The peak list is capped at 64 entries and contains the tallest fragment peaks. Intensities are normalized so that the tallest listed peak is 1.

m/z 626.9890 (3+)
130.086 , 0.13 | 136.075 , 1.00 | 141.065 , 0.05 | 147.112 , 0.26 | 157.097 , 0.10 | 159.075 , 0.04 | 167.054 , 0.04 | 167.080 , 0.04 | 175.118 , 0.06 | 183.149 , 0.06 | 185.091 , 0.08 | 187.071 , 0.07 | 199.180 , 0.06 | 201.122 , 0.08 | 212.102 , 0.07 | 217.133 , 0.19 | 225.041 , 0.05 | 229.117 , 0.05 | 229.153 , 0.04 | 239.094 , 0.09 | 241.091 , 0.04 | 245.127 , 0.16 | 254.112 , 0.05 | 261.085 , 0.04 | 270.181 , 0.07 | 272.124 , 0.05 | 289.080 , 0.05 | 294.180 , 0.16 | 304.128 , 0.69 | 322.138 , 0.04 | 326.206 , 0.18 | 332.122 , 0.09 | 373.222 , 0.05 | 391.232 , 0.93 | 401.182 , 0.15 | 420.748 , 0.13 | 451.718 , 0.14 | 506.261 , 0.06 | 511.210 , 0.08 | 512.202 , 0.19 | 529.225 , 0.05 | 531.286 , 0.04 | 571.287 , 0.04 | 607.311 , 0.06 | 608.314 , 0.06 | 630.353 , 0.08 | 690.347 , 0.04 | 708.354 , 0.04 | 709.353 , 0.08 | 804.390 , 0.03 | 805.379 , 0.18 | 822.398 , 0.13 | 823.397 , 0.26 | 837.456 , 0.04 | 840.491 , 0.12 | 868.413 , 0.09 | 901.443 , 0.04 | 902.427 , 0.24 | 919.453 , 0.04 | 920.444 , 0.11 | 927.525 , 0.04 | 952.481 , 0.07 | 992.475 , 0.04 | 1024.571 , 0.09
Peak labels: y1 +K = 147.11; y9 = 837.46; y10 +N[+0.9840] = 952.48; b2 +GV = 157.10; b3 +L = 270.18; y1-NH3 = 130.09
Assignment: GVLISDVNEN[+0.9840]GPSHAAGIK
Match confidence: more likely than not, 65%
Neutral mass: 1877.945 Da

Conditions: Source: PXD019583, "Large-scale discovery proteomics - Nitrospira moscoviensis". Species: Nitrospira moscoviensis. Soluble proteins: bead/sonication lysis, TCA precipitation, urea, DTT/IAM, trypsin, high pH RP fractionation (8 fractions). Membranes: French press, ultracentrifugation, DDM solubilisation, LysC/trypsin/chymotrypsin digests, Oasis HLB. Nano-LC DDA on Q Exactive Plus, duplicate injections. Conditions of this sample: run type: fraction series; strain: M-1; genome: NZ_CP011801.1; material: cells; medium: NOB mineral salts medium with nitrite; setting: membrane bioreactor, steady state; extract: soluble protein fraction, high pH reversed-phase fractionated; fraction: high pH fraction 3. Enzymatic digestion was performed using trypsin.